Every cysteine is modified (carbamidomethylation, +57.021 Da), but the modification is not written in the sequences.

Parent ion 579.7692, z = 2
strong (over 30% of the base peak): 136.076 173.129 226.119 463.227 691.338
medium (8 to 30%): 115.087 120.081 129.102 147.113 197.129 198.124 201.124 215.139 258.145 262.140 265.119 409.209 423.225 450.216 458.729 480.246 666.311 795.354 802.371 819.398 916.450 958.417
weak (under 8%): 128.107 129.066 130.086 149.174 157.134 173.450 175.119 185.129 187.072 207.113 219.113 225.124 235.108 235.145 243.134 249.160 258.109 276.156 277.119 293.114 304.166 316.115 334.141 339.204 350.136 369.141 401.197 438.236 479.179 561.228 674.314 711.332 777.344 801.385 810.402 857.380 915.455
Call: TVYEGEAFDK (prob. 99%)
PTMs: none
Explained intensity: 46%
Measured neutral mass: 1157.524 Da
Residues the ladder does not order: T1-V2, G5-E6
Marked peaks: 120.081 = immonium F, 129.102 = y1-H2O, 130.086 = y1-NH3, 136.076 = immonium Y, 147.113 = y1, 173.129 = a2, 187.072 = int(EG), 201.124 = b2, 219.113 = int(AF), 258.109 = int(GEA), 262.140 = y2, 265.119 = int(YE-CO), 293.114 = int(YE), 316.115 = int(EGE), 334.141 = int(AFD), 350.136 = int(YEG), 409.209 = y3, 479.179 = int(YEGE), 480.246 = y4, 666.311 = y6, 777.344 = y7-H2O, 795.354 = y7, 958.417 = y8

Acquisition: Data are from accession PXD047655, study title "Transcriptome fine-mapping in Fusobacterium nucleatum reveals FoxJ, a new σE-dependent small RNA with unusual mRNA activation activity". The biological source of the sample is Fusobacterium nucleatum subsp. nucleatum ATCC 23726. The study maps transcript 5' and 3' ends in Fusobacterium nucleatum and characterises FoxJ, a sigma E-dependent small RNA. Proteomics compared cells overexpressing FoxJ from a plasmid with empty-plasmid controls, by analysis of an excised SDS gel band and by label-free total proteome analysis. Recorded for this sample: strain: ATCC 23726; material: cells; genome: NZ_CP028109.1. Digestion enzyme: trypsin. Fragmentation was carried out by HCD, with Orbitrap Fusion as the instrument.